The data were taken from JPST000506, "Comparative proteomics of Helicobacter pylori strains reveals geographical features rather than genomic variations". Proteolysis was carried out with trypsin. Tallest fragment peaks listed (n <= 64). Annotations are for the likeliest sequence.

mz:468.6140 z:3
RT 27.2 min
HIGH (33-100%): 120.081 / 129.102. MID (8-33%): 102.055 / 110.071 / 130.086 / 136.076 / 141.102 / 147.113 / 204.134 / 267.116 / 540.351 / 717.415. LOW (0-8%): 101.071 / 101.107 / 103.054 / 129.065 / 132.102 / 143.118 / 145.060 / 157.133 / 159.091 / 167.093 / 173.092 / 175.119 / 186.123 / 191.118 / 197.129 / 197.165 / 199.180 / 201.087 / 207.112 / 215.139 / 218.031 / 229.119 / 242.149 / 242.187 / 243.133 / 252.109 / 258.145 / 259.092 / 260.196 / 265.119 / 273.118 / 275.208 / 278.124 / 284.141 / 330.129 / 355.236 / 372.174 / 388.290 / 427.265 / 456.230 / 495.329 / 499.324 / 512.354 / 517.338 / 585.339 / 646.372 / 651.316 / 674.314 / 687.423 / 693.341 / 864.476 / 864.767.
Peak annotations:
147.11: y1 +K
275.21: y2 +K
388.29: y3 +L
517.34: y4 +E
646.37: y5 +E
717.42: y6 +A
864.48: y7 +F
186.12: b1 +[Carbamidomethyl]-K
427.27: b4 +LGA
540.35: b5 +L
687.42: b6 +F
129.10: y1-H2O
130.09: y1-NH3
499.32: y4-H2O
141.10: b2-H2O^2+
512.35: a5
101.07: int(GA-CO)
129.07: int(GA)
173.09: int(AE-CO)
201.09: int(AE)
215.14: int(EL-CO)
242.15: int(LGA)
242.19: int(LK)
243.13: int(EL)
259.09: int(EE)
330.13: int(AEE)
355.24: int(LGAL)
372.17: int(EEL)
101.11: imm(K)
102.06: imm(E)
120.08: imm(F)
Leading candidate: [Carbamidomethyl]-KLGALFAEELKK
Assignment confidence: 0.40
Also possible: K[Carbamidomethyl]LGALFAEELKK (0.10)
Measured neutral mass: 1402.820 Da